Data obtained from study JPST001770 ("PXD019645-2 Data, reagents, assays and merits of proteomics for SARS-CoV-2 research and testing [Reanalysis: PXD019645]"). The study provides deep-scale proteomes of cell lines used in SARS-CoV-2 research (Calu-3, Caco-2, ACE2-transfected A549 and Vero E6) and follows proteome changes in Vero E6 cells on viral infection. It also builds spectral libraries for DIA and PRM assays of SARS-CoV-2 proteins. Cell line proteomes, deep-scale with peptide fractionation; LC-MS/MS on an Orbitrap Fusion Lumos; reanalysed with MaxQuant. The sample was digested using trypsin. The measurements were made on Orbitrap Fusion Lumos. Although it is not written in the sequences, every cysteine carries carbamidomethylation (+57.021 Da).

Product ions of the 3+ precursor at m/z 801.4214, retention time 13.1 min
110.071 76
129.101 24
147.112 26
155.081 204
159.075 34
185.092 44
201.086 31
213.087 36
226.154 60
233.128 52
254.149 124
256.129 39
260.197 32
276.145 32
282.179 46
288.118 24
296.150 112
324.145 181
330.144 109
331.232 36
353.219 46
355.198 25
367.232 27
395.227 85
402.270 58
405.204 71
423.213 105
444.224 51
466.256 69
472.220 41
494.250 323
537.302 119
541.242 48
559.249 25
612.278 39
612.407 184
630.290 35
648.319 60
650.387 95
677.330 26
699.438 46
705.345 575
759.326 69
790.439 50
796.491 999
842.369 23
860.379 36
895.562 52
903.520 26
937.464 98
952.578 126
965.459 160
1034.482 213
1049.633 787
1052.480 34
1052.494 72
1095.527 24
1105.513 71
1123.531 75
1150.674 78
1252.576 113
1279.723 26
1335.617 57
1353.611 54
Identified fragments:
ion	m/z
y1	147.112
y2	260.197
y3	331.232
y4	402.270
y6	612.407
y7	699.438
y8	796.491
y9	895.562
y10	952.578
y11	1049.633
y12	1150.674
y13	1279.723
b2	324.145
b3	423.213
b4	494.250
b6	648.319
b7	705.345
b9	965.459
b10	1052.494
b11	1123.531
b12	1252.576
b13	1353.611
y1-H2O	129.101
b3-H2O	405.204
b10-H2O	1034.482
b11-H2O	1105.513
b13-H2O	1335.617
a4	466.256
a9	937.464
a11	1095.527
int(PG)	155.081
int(SA)	159.075
int(PS)	185.092
int(AE)	201.086
int(PGV)	254.149
int(TPG)	256.129
int(PIA)	282.179
int(SAE)	288.118
int(PIAA)	353.219
int(TPGV)	355.198
int(PSPI)	395.227
int(PGGPY)	472.220
int(PSPIAA)	537.302
int(PGGPYS)	559.249
H immonium	110.071
Peptide candidates:
1. HWVAPGGPYSAETPGVPSPIAALK [99%]
Mods: none | Molecular formula: C112H168N28O31 | Theoretical neutral mass: 2401.2430 Da | Error: -0.3 ppm | Cleavages seen: 19 of 23 | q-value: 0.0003 | Observed mass: 2401.242 Da | Residues whose order the peaks leave open: H1-W2, P5-G6, P8-Y9, P19-I20